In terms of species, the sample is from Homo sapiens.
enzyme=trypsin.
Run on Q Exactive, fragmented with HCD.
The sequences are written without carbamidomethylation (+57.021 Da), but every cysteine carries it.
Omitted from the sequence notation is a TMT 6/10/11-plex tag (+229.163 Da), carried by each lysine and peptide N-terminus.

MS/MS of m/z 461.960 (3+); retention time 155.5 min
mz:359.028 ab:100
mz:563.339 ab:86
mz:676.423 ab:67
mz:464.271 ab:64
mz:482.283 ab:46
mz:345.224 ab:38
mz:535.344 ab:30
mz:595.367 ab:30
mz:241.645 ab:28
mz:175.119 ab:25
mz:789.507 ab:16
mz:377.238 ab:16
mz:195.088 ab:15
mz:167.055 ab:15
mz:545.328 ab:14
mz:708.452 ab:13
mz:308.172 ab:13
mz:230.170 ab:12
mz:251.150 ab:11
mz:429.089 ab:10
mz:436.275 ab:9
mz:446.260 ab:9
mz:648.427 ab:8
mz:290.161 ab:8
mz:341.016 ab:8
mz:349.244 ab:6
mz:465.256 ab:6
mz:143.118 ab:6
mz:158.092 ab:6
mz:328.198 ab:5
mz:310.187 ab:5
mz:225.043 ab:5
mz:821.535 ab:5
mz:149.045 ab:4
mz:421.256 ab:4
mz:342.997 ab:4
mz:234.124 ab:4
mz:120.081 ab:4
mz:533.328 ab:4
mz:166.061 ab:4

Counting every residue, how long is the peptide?
It contains 10 residues.

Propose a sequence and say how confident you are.
1. FSVLLLHGIR 99%

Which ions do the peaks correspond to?
120.08 is immonium F, 158.09 is y1-NH3, 175.12 is y1, 195.09 is HG internal, 230.17 is whole tag, 241.65 is y4++, 251.15 is LH internal, 308.17 is LHG internal, 328.20 is y3-NH3, 345.22 is y3, 349.24 is a1, 377.24 is b1, 421.26 is LLHG internal, 436.28 is a2, 446.26 is b2-H2O, 464.27 is b2, 465.26 is y4-NH3, 482.28 is y4, 535.34 is a3, 545.33 is b3-H2O, 563.34 is b3, 595.37 is y5, 648.43 is a4, 676.42 is b4, 708.45 is y6, 789.51 is b5, 821.54 is y7

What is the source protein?
Putative protein-lysine deacylase ABHD14B (ABHD14B, Q96IU4), residues 33 to 42.